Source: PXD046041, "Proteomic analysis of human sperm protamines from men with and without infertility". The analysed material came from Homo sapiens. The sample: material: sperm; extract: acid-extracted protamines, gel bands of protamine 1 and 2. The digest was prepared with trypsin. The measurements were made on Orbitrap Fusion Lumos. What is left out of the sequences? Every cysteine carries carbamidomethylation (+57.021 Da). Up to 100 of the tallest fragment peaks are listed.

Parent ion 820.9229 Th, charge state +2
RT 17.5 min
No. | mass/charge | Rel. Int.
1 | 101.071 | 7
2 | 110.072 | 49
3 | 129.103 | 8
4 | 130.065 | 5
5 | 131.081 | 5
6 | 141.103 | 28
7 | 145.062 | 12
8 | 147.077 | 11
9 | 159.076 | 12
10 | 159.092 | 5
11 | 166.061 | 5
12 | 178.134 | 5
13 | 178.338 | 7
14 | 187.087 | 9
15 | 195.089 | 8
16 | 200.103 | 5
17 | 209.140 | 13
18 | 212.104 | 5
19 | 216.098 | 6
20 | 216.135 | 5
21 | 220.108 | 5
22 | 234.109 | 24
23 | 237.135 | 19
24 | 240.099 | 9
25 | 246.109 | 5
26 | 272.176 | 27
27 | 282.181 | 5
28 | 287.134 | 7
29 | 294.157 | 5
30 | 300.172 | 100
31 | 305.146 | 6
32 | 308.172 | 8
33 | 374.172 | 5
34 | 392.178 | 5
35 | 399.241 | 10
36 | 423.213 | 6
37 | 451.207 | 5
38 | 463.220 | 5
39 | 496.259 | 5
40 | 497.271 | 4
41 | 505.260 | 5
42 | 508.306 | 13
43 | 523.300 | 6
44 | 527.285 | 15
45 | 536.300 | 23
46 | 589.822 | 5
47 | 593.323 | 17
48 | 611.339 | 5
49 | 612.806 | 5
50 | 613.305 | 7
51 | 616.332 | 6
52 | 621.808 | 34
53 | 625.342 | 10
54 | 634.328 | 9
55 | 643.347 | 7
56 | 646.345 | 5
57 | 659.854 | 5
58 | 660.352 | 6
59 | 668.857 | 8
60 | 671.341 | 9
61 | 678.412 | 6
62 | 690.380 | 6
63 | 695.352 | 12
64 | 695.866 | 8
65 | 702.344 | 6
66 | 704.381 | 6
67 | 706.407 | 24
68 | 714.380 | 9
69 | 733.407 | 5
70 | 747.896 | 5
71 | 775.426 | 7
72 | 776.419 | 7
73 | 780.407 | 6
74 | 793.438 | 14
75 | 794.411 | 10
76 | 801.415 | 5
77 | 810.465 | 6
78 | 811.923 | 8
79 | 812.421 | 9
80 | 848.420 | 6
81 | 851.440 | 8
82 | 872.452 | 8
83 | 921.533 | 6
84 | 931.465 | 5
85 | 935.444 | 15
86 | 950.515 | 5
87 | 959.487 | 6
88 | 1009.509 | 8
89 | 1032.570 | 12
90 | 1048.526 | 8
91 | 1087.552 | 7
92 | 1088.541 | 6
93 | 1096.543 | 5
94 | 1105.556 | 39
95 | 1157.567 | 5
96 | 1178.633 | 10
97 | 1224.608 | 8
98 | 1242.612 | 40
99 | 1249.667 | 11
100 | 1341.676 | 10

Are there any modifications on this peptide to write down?
Nope.

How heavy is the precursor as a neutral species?
Computed: 1639.831 Da. Method: (m/z − 1.00728) × 2.

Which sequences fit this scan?
  LWVHGLSKEQASASGA	confident

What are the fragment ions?
m/z 101.071: immonium Q
m/z 110.072: immonium H
m/z 131.081: internal-AS-28
m/z 145.062: internal-SG
m/z 147.077: y2
m/z 159.076: internal-AS
m/z 159.092: immonium W
m/z 195.089: internal-HG
m/z 200.103: internal-QA
m/z 209.140: internal-VH-28
m/z 216.098: y3-18
m/z 216.135: internal-SK
m/z 234.109: y3
m/z 237.135: internal-VH
m/z 246.109: internal-SAS
m/z 272.176: a2
m/z 287.134: y4-18
m/z 294.157: internal-VHG
m/z 300.172: b2
m/z 305.146: y4
m/z 308.172: internal-HGL
m/z 374.172: y5-18
m/z 392.178: y5
m/z 399.241: b3
m/z 423.213: internal-WVH
m/z 463.220: y6
m/z 508.306: a4
m/z 536.300: b4
m/z 589.822: b10^2+
m/z 593.323: b5
m/z 612.806: y13-18^2+
m/z 613.305: y13-17^2+
m/z 616.332: b11-18^2+
m/z 621.808: y13^2+
m/z 625.342: b11^2+
m/z 659.854: b12-18^2+
m/z 660.352: b12-17^2+
m/z 668.857: b12^2+
m/z 671.341: y14^2+
m/z 678.412: a6
m/z 695.866: b13-17^2+
m/z 704.381: b13^2+
m/z 706.407: b6
m/z 747.896: b14^2+
m/z 775.426: b7-18
m/z 793.438: b7
m/z 811.923: p-18^2+
m/z 812.421: p-17^2+
m/z 848.420: y9
m/z 921.533: b8
m/z 935.444: y10
m/z 1032.570: b9-18
m/z 1048.526: y11
m/z 1087.552: y12-18
m/z 1105.556: y12
m/z 1178.633: b10
m/z 1224.608: y13-18
m/z 1242.612: y13
m/z 1249.667: b11
m/z 1341.676: y14

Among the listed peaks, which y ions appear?
y2, y3, y4, y5, y6, y9, y10, y11, y12, y13 and y14.

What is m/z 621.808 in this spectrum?
m/z 621.808 represents y13^2+, namely the last 13 residues (HGLSKEQASASGA), charge 2+.

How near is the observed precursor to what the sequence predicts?
Theoretical m/z 820.9232; mass error -0.3 ppm.